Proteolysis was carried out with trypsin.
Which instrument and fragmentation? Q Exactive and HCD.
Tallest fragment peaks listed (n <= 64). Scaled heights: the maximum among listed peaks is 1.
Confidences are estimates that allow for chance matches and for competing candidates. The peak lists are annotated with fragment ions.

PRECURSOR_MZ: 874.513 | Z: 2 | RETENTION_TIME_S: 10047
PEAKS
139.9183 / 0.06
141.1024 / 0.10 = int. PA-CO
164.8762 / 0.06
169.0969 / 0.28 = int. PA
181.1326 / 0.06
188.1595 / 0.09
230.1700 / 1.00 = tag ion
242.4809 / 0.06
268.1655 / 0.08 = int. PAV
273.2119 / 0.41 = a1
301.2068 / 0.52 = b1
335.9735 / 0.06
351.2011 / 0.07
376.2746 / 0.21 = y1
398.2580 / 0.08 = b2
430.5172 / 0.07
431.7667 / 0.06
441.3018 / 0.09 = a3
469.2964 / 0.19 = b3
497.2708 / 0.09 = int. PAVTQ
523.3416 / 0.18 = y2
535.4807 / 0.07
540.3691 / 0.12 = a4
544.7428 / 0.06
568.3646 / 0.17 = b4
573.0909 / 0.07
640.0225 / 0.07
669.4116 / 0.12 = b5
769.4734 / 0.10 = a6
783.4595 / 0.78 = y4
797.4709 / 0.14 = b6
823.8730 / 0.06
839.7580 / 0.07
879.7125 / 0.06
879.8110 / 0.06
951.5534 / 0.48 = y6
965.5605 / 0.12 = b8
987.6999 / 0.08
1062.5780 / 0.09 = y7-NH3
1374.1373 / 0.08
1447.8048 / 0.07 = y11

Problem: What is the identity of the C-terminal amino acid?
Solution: Lysine (K).

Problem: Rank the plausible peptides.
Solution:
* (tmt)-APAVTQPAPYFK(tmt) | high

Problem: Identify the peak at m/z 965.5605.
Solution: Ion: b8. m/z: 965.5605. Corresponds to the first 8 residues (APAVTQPA), charge 1+.

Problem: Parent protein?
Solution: Thioredoxin-dependent peroxide reductase, mitochondrial (PRDX3, A0A5F9C1C3), residues 84 to 95.

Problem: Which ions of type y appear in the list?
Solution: y1, y2, y4, y6 and y11.